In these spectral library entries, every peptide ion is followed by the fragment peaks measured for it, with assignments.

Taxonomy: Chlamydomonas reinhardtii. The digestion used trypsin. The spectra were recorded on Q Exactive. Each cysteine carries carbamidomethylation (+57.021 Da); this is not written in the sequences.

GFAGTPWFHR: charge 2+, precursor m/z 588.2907
177.1021[100] <a2>
742.3829[81] <y5>
205.0963[73] <b2>
120.0807[63] <imm. F>
97.7200[42]
175.1192[34] <y1>
276.1336[33] <b3>
459.2507[17] <y3>
900.4469[16] <y7>
261.1234[15]
269.1255[13]
256.0118[13]
955.6047[13]
96.0258[12]
113.2898[11]
Confidence: 99%

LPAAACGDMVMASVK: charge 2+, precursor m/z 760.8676
240.1340[100] <PAA internal>
169.0970[77] <PA internal>
211.1440[74] <b2>
183.1490[64] <a2>
1097.4686[62] <y10>
282.1794[59] <b3>
937.4385[48] <y9>
311.1727[46] <PAAA internal>
333.2126[39] <y3>
1168.5017[38] <y11>
299.0623[34]
141.1026[33] <PA-CO internal>
1239.5437[32] <y12>
178.0538[30]
1310.5782[29] <y13>
396.2592[29]
535.2906[26] <y5>
404.2509[26] <y4>
325.2221[22] <a4>
859.1516[22]
210.0251[21]
147.1127[21] <y1>
353.2201[20] <b4>
406.6007[20]
301.0600[20]
274.7739[18]
274.9016[18]
137.7303[17]
377.4180[17]
191.6311[17]
380.2292[17]
114.9794[16]
Confidence: 99%